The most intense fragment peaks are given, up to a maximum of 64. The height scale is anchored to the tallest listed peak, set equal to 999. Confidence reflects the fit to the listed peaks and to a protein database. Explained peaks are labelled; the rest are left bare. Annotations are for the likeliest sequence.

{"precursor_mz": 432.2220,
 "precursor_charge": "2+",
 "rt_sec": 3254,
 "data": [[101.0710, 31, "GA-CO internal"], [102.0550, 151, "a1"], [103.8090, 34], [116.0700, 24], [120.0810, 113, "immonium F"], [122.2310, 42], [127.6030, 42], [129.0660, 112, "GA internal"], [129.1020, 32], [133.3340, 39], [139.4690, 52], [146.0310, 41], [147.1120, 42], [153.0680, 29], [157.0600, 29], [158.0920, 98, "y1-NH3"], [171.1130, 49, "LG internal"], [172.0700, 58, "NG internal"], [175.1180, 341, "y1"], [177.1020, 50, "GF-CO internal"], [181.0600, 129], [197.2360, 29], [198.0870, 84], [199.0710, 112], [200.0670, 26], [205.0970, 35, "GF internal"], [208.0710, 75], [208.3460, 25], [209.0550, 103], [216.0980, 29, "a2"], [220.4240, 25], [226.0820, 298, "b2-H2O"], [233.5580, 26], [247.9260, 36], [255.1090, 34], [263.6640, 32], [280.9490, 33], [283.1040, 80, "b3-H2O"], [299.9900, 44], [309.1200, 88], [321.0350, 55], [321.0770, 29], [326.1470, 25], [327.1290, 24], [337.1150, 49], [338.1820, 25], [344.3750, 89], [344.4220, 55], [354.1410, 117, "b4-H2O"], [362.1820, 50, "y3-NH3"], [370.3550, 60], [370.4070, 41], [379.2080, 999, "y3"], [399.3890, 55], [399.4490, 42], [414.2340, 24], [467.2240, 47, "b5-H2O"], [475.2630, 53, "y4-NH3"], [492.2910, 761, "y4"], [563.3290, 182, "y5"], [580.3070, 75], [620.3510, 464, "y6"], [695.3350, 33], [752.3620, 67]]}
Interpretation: ENGALGFR
Posterior probability: 99%
Mods: none
Chemical formula: C37H58N12O12
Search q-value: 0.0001
From protein: DNA polymerase (2, P03680)
Residues: 408-415

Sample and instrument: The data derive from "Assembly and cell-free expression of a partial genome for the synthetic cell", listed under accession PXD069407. Conditions of this sample: material: cell-free expression reaction (PURE system); time: 16 h at 37 °C; extract: tryptic digest. Proteolysis was carried out with trypsin. MS/MS acquired on Q Exactive.